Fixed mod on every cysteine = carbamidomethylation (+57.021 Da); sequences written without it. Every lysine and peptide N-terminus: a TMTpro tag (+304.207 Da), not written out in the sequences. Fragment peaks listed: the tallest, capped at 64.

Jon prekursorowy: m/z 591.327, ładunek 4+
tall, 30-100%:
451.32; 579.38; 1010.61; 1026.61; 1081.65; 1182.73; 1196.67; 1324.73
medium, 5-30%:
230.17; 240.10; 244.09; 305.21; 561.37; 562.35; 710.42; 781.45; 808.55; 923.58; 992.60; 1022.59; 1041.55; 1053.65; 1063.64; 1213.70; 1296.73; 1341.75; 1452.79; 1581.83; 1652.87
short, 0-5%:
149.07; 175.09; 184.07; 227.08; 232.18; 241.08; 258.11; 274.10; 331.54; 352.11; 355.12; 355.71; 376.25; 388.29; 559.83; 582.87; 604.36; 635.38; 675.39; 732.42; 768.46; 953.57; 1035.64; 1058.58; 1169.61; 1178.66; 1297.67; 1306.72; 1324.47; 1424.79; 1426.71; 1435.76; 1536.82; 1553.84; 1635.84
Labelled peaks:
* 240.10 = int. QE-H2O
* 244.09 = int. DQ
* 258.11 = int. QE
* 274.10 = int. DSA
* 305.21 = intact tag
* 355.71 = y3²⁺
* 376.25 = b1
* 451.32 = y1
* 561.37 = y2-H2O
* 562.35 = y2-NH3
* 579.38 = y2
* 710.42 = y3
* 781.45 = y4
* 808.55 = b2
* 923.58 = b3
* 992.60 = b4-H2O
* 1010.61 = b4
* 1053.65 = a5
* 1063.64 = b5-H2O
* 1081.65 = b5
* 1178.66 = b6-H2O
* 1196.67 = b6
* 1296.73 = a7
* 1306.72 = b7-H2O
* 1324.73 = b7
* 1424.79 = a8
* 1435.76 = b8-NH3
* 1452.79 = b8
* 1553.84 = a9
* 1581.83 = b9
* 1635.84 = b10-NH3
* 1652.87 = b10
Plausible peptides: {"AKDSADQQEAMQK": 0.99}
Chemical formula: C81[13C]21H171N21[15N]6O33S | Matched intensity: 75% | Bond coverage: 12 of 12 | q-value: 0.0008 | Observed mass: 2361.279 Da

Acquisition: The protein sample was treated with trypsin for digestion. Spectra were acquired on Orbitrap Exploris 480. These are deconvoluted peaks, so an ion of higher charge, the precursor included, can appear at its 1+ m/z.